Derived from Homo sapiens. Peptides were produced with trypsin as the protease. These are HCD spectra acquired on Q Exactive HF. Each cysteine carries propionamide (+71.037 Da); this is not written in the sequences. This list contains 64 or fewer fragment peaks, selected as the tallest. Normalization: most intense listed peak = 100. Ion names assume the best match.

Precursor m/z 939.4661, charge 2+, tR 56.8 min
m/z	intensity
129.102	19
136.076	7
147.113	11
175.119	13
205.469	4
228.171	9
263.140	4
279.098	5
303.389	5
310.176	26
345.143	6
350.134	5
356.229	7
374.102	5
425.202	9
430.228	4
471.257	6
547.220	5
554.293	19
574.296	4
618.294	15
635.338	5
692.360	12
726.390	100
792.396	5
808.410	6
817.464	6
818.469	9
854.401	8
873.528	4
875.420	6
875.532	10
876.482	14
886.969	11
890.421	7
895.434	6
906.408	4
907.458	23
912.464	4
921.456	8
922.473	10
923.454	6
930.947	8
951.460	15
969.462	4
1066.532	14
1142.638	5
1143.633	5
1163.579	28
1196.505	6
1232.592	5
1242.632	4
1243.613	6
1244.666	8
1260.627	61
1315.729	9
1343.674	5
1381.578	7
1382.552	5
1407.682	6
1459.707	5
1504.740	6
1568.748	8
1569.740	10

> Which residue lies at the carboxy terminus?
Lysine, i.e. K.

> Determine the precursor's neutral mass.
By the relation M = (m/z − 1.00728) × 2, M is 1876.918 Da.

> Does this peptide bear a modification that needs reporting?
Yes. The peptide carries the following: oxidation on M5.

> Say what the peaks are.
147.113 y1 +K, 310.176 y2 +Y, 425.202 y3 +D, 635.338 y5 +PI, 692.360 y6 +G, 969.462 y9 +GGY, 1066.532 y10 +P, 1163.579 y11 +P, 1260.627 y12 +P, 1407.682 y13 +M[+15.9949], 228.171 b2 +VK, 356.229 b3 +Q, 471.257 b4 +D, 618.294 b5 +M[+15.9949], 1568.748 b15, 129.102 y1-H2O, 895.434 y8-NH3, 951.460 y9-H2O, 1242.632 y12-H2O, 1243.613 y12-NH3, 554.293 b5-CH4SO, 1504.740 b15-CH4SO, 907.458 precursor-CH4SO++, 930.947 precursor-NH3++, 136.076 Y immonium, 1569.740 b15 M+1

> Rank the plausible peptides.
* VKQDM[+15.9949]PPPGGYGPIDYK | 0.99